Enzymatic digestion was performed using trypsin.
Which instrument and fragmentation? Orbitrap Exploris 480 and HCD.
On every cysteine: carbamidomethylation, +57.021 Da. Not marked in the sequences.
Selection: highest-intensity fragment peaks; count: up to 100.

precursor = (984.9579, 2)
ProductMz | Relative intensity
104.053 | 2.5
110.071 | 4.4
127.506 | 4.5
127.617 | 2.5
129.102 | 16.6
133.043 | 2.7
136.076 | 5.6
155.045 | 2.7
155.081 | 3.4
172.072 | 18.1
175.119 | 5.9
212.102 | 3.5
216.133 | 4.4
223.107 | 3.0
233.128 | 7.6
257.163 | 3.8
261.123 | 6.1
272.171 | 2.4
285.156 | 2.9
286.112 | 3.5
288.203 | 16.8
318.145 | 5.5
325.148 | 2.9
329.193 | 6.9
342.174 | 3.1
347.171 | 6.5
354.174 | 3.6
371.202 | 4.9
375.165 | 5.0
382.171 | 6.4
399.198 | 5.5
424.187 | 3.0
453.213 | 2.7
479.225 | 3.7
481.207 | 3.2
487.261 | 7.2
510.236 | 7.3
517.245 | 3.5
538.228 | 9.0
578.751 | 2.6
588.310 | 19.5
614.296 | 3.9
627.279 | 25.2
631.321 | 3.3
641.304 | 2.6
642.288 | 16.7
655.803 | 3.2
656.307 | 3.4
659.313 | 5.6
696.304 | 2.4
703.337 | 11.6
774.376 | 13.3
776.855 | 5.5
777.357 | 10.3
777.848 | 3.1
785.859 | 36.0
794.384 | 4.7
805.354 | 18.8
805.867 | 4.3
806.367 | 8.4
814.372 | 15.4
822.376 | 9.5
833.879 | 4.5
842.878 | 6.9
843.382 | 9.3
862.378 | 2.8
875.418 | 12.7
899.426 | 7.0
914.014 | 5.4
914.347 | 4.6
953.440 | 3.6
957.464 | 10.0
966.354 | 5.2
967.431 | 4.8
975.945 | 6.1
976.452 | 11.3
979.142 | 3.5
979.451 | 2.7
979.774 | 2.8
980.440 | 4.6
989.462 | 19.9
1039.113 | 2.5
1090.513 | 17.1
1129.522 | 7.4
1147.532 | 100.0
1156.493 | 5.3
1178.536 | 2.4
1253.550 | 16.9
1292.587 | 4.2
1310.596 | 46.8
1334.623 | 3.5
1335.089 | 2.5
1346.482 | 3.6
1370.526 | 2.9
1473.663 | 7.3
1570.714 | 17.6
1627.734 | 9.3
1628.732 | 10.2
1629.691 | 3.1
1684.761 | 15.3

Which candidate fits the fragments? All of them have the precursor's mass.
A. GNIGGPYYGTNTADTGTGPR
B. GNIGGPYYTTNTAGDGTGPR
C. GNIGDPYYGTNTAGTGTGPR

GNIGGPYYGTNTADTGTGPR, option A. Count of matched b and y ions: 28 for A, 21 for B and 14 for C.

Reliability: high
Peaks accounted for: 136.076 is Y immonium | 155.045 is b2-NH3 | 155.081 is int GP | 172.072 is b2 | 175.119 is y1 | 212.102 is int GGP | 233.128 is int PY-CO | 257.163 is a3 | 261.123 is int PY | 272.171 is y2 | 285.156 is b3 | 318.145 is int GPY | 325.148 is b4-NH3 | 329.193 is y3 | 342.174 is b4 | 371.202 is a5 | 375.165 is int GGPY | 382.171 is b5-NH3 | 399.198 is b5 | 424.187 is int PYY | 479.225 is b6-NH3 | 481.207 is int GPYY | 487.261 is y5 | 588.310 is y6 | 631.321 is a7 | 641.304 is b7-H2O | 642.288 is b7-NH3 | 655.803 is y13^2 | 656.307 is y13^2 13C | 659.313 is b7 | 703.337 is y7 | 774.376 is y8 | 776.855 is y15-H2O^2 | 777.357 is y15-H2O^2 13C | 785.859 is y15^2 | 794.384 is a8 | 805.354 is b8-NH3 | 814.372 is y16^2 | 822.376 is b8 | 833.879 is y17-H2O^2 | 842.878 is y17^2 | 843.382 is y17^2 13C | 862.378 is b9-NH3 | 875.418 is y9 | 899.426 is y18^2 | 975.945 is precursor-H2O^2 | 976.452 is precursor-NH3^2 | 980.440 is b10 | 989.462 is y10 | 1090.513 is y11 | 1129.522 is y12-H2O | 1147.532 is y12 | 1292.587 is y13-H2O | 1310.596 is y13 | 1473.663 is y14 | 1570.714 is y15 | 1627.734 is y16 | 1628.732 is y16 13C | 1684.761 is y17